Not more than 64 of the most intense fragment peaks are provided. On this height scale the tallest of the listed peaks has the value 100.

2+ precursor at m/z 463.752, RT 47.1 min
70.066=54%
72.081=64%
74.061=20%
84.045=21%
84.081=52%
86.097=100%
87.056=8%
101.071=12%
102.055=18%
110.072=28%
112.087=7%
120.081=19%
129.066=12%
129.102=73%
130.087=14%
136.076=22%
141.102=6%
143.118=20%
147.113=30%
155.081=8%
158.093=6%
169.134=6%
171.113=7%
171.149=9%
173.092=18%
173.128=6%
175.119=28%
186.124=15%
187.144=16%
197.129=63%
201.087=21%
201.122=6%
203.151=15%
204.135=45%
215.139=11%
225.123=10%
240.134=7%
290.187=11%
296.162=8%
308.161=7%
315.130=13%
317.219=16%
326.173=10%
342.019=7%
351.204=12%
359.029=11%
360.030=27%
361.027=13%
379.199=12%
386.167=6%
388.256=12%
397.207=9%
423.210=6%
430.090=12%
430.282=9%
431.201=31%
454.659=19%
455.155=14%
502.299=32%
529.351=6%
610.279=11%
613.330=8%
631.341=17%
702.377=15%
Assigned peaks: 84.045 a1 | 84.081 imm K-NH3 | 86.097 imm L/I | 87.056 imm N | 102.055 imm E | 129.102 y1-H2O | 130.087 y1-NH3 | 147.113 y1 | 186.124 y2-H2O | 197.129 a2 | 204.135 y2 | 225.123 b2 | 296.162 b3 | 315.130 int. AEN | 317.219 y3 | 386.167 int. AENA | 388.256 y4 | 502.299 y5 | 610.279 b6 | 613.330 y6-H2O | 631.341 y6 | 702.377 y7
Matches:
- [Glu->pyro-Glu]-EIAENALGK (prob. 75%)
Neutral mass: 925.489 Da

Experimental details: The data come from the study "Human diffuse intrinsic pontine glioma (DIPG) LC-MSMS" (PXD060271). The sample originates from Homo sapiens. Recorded for this sample: material: cells; extract: anti-Flag immunoprecipitation. enzyme=trypsin. Tandem mass spectra were obtained on Q Exactive HF by means of HCD fragmentation.